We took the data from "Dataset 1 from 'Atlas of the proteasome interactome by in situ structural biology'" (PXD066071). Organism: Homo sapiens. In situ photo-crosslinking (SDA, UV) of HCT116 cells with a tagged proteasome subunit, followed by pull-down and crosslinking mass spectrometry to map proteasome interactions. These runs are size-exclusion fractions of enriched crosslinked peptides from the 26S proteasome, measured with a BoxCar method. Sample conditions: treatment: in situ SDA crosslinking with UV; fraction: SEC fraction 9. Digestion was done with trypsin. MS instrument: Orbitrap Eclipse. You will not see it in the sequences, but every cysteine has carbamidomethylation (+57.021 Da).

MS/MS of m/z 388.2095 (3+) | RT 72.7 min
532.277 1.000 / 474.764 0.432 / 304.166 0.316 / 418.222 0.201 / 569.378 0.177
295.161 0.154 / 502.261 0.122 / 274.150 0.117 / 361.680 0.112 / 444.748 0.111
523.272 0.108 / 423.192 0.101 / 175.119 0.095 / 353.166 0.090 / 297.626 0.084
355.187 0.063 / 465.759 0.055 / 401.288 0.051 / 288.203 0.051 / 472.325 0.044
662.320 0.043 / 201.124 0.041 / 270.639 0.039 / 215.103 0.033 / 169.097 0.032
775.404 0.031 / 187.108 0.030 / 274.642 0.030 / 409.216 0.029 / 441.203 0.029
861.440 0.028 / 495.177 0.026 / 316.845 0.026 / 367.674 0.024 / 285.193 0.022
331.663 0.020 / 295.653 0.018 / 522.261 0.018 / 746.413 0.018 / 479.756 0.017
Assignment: VDILDPALLR + a calcium ion in place of two protons (+37.947 Da) (site open) (90%)
Species: Homo sapiens
Fragment matches:
175.119 y1
288.203 y2
401.288 y3
472.325 y4
569.378 y5
285.193 y5(2+)
361.680 y6(2+)
418.222 y7(2+)
474.764 y8(2+)
316.845 y8(3+)
532.277 y9(2+)
355.187 y9(3+)
215.103 b2
353.166 y6-17(2+)
409.216 y7-18(2+)
465.759 y8-18(2+)
523.272 y9-18(2+)
187.108 a2
169.097 PA internal
495.177 DILD(+37.95) internal